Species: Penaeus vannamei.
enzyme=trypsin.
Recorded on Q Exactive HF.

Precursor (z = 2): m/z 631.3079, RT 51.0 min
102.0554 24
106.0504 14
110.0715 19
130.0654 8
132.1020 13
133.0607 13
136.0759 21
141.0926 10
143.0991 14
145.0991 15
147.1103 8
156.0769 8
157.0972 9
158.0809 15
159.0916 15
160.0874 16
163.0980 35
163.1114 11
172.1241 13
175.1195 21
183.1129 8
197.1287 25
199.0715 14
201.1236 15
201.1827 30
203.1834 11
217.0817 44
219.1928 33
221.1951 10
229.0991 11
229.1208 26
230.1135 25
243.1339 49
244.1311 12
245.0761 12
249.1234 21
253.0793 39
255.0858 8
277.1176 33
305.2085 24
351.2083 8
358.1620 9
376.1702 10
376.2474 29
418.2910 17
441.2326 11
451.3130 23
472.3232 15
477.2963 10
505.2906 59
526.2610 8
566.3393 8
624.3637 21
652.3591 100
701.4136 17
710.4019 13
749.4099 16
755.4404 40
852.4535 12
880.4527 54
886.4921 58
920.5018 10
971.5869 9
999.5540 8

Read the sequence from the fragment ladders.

The neutral mass calculated from the precursor m/z 631.3079 and charge 2+ is 1260.601 Da.

The b ions, taken from the N-terminus, build up from a proton (1.007):
b1 376.2474: +375.2401 = A with the terminal +304.21
b2 505.2906: +129.0432 = E
b3 652.3591: +147.0685 = F
b4 749.4099: +97.0508 = P
b5 880.4527: +131.0428 = M
What remains between the final b ion and the whole peptide (MH+, less water)? 363.15 = a gap of unknown composition

That gives [iTRAQ8plex]-AEFPM[363.15 Da]; these steps do not settle the rest.

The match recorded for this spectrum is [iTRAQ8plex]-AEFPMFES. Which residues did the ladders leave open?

FES weighs 363.143, for the gap of 363.15.
The peptide's calculated mass is 1260.600 Da.

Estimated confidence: 98%
Fragment matches: 106.0504: y1; 376.2474: b1; 505.2906: b2; 652.3591: b3; 749.4099: b4; 880.4527: b5; 217.0817: y2-H2O; 477.2963: a2; 624.3637: a3; 852.4535: a5; 376.1702: FPM internal; 102.0554: imm(E)